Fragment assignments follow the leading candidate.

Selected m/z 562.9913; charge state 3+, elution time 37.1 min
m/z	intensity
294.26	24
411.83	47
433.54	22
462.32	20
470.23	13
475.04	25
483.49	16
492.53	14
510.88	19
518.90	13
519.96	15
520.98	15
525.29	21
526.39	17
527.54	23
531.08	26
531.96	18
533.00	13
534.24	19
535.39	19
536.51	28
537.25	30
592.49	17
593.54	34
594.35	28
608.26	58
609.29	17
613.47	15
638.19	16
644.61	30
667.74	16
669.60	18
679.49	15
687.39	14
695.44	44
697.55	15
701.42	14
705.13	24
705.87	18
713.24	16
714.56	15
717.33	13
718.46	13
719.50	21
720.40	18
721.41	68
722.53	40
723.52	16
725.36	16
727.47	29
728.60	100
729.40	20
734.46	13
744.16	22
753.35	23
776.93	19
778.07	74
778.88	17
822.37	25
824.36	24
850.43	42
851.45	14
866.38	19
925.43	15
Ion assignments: 294.26 -> y2 +LR[+6.0201] | 537.25 -> y4 +NE | 608.26 -> y5 +A | 721.41 -> y6 +L | 850.43 -> y7 +E | 613.47 -> y10++ +ENK[+4.0251] | 728.60 -> y12++ +TE | 778.07 -> y13++ +V | 462.32 -> b4 | 697.55 -> b12++ | 609.29 -> y5 M+1 | 722.53 -> y6 M+1 | 851.45 -> y7 M+1
Best match: K[+4.0251]VTEENK[+4.0251]ELANELR[+6.0201]
Confidence: 99%
Modified residues: a SILAC label on K1, a SILAC label on K7 and a heavy SILAC label on R14 | Formula: C64[13C]6H113[2H]8N21O26 | Explained intensity: 34% | Backbone bonds with an ion: 8 of 13 | Protein: Thrombospondin-1 (THBS1, P07996) | Organism: Homo sapiens

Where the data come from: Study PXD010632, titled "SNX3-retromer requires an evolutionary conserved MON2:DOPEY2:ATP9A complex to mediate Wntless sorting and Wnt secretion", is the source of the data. The specimen is from Homo sapiens. The enzyme used for digestion was trypsin. Precursors were fragmented using CID; instrument: LTQ Orbitrap Velos. Low-resolution MS/MS; allow 0.5 m/z on fragment masses.